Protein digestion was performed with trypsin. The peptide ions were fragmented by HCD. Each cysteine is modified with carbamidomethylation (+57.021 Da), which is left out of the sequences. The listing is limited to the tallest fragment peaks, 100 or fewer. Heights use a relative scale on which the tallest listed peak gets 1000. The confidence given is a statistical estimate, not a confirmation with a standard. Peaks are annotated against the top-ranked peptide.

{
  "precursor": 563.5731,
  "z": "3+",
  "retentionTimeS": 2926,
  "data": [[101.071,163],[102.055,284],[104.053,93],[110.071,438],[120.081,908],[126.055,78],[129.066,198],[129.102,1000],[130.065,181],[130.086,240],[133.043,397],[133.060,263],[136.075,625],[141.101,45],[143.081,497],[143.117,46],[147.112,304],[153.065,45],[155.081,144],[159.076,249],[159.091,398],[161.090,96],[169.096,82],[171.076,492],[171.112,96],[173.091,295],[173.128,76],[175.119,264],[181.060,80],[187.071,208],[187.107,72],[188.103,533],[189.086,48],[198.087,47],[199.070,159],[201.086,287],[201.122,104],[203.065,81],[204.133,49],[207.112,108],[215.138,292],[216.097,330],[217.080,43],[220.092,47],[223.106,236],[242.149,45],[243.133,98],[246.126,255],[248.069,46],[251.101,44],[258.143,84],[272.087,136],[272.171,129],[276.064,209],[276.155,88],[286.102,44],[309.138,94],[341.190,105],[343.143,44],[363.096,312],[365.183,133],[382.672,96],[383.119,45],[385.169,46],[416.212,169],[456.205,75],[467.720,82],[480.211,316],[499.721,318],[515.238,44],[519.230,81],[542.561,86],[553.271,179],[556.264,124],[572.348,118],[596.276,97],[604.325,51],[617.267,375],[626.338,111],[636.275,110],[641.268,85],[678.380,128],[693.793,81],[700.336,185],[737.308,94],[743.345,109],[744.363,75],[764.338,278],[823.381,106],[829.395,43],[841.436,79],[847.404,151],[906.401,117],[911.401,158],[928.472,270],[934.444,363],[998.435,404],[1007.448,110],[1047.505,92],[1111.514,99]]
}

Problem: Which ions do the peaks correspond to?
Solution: 102.055 E immonium, 104.053 M immonium, 110.071 H immonium, 120.081 F immonium, 129.102 y1-H2O, 130.086 y1-NH3, 133.043 C(cam) immonium, 147.112 y1, 188.103 a2, 198.087 b2-H2O, 199.070 b2-NH3, 216.097 b2, 258.143 y2-H2O, 276.155 y2, 286.102 b3-NH3, 309.138 y5^2, 363.096 int(SDC), 382.672 y6^2, 416.212 y4-CH4SO, 456.205 y7^2, 467.720 y8-CH4SO^2, 480.211 y4, 499.721 y8^2, 519.230 int(SFFH), 553.271 y5-CH4SO, 556.264 y9^2, 617.267 y5, 636.275 y10^2, 693.793 y11^2, 700.336 y6-CH4SO, 737.308 y12^2, 764.338 y6, 847.404 y7-CH4SO, 911.401 y7, 934.444 y8-CH4SO, 998.435 y8, 1111.514 y9

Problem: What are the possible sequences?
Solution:
1. NTSDCISFFHGM(+15.99)EK | 99%